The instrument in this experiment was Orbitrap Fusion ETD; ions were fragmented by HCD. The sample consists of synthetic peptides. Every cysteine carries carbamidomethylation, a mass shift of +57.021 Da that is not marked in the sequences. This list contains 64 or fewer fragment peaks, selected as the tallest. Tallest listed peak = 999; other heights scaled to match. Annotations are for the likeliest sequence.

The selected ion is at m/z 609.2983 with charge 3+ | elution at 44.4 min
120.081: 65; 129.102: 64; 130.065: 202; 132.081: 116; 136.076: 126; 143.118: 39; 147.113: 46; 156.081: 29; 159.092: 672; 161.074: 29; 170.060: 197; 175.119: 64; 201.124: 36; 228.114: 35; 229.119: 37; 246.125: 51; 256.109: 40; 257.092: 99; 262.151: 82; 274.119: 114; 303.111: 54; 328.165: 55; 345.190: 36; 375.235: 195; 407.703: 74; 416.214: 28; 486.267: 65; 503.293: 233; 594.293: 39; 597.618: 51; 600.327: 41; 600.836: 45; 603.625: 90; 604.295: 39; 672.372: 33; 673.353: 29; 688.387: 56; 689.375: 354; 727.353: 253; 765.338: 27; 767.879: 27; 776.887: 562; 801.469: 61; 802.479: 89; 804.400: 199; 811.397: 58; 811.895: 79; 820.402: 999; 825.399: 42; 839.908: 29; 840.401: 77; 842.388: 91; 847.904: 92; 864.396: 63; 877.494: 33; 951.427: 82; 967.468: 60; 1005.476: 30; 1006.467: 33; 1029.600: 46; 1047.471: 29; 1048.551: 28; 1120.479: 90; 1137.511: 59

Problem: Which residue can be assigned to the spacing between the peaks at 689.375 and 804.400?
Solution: The separation is 115.025, consistent with aspartate (D) at residue mass 115.027.

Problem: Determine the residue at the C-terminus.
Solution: Arginine, written R.

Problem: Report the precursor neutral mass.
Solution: 1824.873 Da, where the mass equals 3 times (m/z − 1.00728).

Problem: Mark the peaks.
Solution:
175.119: y1
262.151: y2
375.235: y3
503.293: y4
689.375: y5
345.190: y5(2+)
804.400: y6
967.468: y7
727.353: y11(2+)
776.887: y12(2+)
820.402: y13(2+)
274.119: b2
1137.511: b9
486.267: y4-NH3
767.879: y12-H2O(2+)
811.397: y13-H2O(2+)
811.895: y13-NH3(2+)
256.109: b2-H2O
842.388: b7-NH3
1120.479: b9-NH3
246.125: a2
603.625: p-NH3(3+)
201.124: LS internal
136.076: Imm-Y
159.092: Imm-W

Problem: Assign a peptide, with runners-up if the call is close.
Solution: {"WSVGRSWYDWQLSR": 0.99}

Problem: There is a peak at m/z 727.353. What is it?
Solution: At m/z 727.353: y11(2+), corresponding to the last 11 residues (GRSWYDWQLSR), charge 2+.